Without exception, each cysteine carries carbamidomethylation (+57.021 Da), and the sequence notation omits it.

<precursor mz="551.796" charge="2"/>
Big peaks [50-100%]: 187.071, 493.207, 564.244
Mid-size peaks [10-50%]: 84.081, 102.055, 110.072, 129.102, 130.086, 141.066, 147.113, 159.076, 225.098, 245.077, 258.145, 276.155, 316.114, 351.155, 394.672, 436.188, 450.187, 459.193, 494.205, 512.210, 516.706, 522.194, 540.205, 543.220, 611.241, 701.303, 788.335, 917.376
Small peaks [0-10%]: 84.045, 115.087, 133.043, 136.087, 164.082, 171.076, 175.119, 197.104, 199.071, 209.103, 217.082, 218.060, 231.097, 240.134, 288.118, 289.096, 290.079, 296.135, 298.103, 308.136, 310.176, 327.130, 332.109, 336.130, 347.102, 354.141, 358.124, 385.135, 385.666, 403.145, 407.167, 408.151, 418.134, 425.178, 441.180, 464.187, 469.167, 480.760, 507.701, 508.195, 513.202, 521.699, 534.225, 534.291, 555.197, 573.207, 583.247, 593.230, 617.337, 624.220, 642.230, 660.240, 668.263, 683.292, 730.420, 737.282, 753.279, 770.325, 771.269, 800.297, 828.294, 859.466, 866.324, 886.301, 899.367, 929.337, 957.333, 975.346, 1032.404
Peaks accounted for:
84.045 imm(E-H2O)
84.081 imm(K-NH3)
102.055 imm(E)
115.087 a2
175.119 y1
480.760 y8(2+)
617.337 y5
730.420 y6
859.466 y7
Best hit: AATELAENKR
Confidence in the match: very likely, 90%
Chemical formula: C45H79N15O17
Theoretical neutral mass: 1101.5778 Da
From protein: Microtubule-actin cross-linking factor 1, isoforms 1/2/3/4 (Macf1, Q9QXZ0)
Position in protein: 3702-3711

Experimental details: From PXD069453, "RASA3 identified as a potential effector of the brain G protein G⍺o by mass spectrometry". Species: Mus musculus. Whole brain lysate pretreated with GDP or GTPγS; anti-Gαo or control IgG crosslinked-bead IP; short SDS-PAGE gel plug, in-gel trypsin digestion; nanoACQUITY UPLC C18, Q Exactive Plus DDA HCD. The sample: material: whole brain lysate immunoprecipitate; treatment: anti-Gαo IP, GTPγS; dose: 100 µM nucleotide; extract: gel plug in-gel tryptic digest. Digestion of the proteins employed trypsin. Measured on Q Exactive Plus.